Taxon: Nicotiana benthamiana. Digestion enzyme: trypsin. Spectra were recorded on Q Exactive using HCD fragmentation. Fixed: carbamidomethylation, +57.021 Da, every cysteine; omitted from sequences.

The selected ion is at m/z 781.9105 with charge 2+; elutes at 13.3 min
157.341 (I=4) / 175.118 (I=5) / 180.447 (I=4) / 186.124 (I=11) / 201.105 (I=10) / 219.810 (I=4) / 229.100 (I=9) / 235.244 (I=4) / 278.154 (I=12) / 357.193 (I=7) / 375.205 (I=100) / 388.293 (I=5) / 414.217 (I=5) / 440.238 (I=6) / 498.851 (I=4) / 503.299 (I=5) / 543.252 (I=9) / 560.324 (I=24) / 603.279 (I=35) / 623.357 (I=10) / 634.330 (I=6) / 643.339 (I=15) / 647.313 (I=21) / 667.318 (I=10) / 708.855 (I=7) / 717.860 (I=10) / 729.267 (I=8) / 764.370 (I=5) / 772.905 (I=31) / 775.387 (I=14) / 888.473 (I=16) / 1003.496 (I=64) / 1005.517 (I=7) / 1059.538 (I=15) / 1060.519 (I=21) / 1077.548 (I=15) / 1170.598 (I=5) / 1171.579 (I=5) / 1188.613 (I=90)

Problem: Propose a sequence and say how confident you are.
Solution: RYNNVQLDGKPMK (99%)

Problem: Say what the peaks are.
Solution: GK internal (186.124), PM-CO internal (201.105), PM internal (229.100), y2 (278.154), y3 (375.205), GKPM internal (414.217), y4 (503.299), y5 (560.324), b11-H2O(2+) (634.330), b11(2+) (643.339), b12(2+) (708.855), parent-H2O(2+) (772.905), b6 (775.387), b7 (888.473), b8 (1003.496), b9 (1060.519), b10-H2O (1170.598), b10-NH3 (1171.579), b10 (1188.613)

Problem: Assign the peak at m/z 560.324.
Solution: At m/z 560.324 the ion is y5, which denotes the last 5 residues (GKPMK), charge 1+.

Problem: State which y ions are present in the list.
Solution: y2, y3, y4 and y5.

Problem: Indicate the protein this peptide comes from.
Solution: THO complex subunit 4D-like (LOC104238622, A0A1U7XNZ1, Nicotiana sylvestris), residues 156 to 168; the same sequence is also encoded elsewhere (other genes: 5).